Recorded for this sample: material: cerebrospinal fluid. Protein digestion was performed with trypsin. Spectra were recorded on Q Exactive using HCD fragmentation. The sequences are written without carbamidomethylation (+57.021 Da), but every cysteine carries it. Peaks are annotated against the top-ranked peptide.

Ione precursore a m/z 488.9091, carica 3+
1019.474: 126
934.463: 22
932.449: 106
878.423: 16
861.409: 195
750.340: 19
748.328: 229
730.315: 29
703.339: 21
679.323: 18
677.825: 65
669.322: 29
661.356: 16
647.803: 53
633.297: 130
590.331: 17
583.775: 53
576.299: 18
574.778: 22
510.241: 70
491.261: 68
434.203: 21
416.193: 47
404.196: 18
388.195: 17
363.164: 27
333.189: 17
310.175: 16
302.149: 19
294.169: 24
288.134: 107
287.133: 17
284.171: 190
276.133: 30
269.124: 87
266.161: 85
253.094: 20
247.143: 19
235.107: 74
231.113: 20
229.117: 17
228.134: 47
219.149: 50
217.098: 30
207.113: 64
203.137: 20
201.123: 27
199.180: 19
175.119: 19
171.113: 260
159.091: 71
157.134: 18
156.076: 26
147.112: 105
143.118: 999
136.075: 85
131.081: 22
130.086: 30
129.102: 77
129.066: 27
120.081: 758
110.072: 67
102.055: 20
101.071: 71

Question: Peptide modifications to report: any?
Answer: None.

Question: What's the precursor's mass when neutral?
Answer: The expression (m/z − 1.00728) × 3 evaluates to 1463.705 Da.

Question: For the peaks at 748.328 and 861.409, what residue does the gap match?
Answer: The distance between the peaks is 113.081, which fits the residue mass of leucine or isoleucine (L/I), 113.084.

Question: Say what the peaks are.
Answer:
* 101.071 = GA-CO internal
* 110.072 = Imm-H
* 120.081 = Imm-F
* 129.066 = GA internal
* 129.102 = y1-H2O
* 130.086 = y1-NH3
* 143.118 = a2
* 147.112 = y1
* 171.113 = b2
* 201.123 = ID-CO internal
* 207.113 = FS-CO internal
* 217.098 = FS-H2O internal
* 228.134 = b3
* 229.117 = ID internal
* 235.107 = FS internal
* 253.094 = DH internal
* 266.161 = y2-H2O
* 276.133 = GAF internal
* 284.171 = y2
* 363.164 = GAFS internal
* 510.241 = y9++
* 574.778 = y10-H2O++
* 583.775 = y10++
* 633.297 = y5
* 647.803 = y12++
* 730.315 = y6-H2O
* 748.328 = y6
* 861.409 = y7
* 932.449 = y8
* 1019.474 = y9

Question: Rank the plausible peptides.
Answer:
* AVGAFSAIDSFDHK (confidence 99%)

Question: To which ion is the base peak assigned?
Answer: At m/z 143.118: a2, corresponding to the first 2 residues (AV), charge 1+, minus CO.

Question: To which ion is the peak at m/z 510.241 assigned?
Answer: Peak m/z 510.241 -> y9++: the last 9 residues (SAIDSFDHK), charge 2+.

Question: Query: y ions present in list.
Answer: y1, y2, y5, y6, y7, y8, y9, y10 and y12.